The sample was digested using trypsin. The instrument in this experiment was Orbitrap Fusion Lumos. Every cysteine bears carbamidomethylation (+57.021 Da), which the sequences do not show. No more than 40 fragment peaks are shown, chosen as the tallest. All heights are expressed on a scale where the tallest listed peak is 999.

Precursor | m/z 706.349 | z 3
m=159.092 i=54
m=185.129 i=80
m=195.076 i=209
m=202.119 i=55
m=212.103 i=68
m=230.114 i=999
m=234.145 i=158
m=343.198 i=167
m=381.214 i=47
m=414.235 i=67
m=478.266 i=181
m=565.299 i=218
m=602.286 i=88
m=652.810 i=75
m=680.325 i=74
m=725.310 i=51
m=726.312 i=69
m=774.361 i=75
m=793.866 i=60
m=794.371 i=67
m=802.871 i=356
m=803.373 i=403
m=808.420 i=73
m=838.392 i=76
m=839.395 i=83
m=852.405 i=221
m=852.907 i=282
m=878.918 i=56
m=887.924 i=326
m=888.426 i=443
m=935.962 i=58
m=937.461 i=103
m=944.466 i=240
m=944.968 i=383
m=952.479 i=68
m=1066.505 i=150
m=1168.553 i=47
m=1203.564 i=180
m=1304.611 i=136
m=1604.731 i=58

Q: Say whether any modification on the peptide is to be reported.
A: No, none to report.

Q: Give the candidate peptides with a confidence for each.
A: {"TQIAVGGWTHEEKDSPFSK": 0.99}

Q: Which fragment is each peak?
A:
234.145: y2
381.214: y3
478.266: y4
565.299: y5
680.325: y6
808.420: y7
937.461: y8
1066.505: y9
1203.564: y10
602.286: y10++
1304.611: y11
652.810: y11++
774.361: y13++
1604.731: y14
802.871: y14++
852.405: y15++
887.924: y16++
944.466: y17++
230.114: b2
343.198: b3
414.235: b4
793.866: y14-H2O++
878.918: y16-H2O++
935.962: y17-NH3++
212.103: b2-H2O
202.119: a2
185.129: internal-IA
159.092: Imm-W
794.371: y14-H2O++ isotope
803.373: y14++ isotope
852.907: y15++ isotope
888.426: y16++ isotope
944.968: y17++ isotope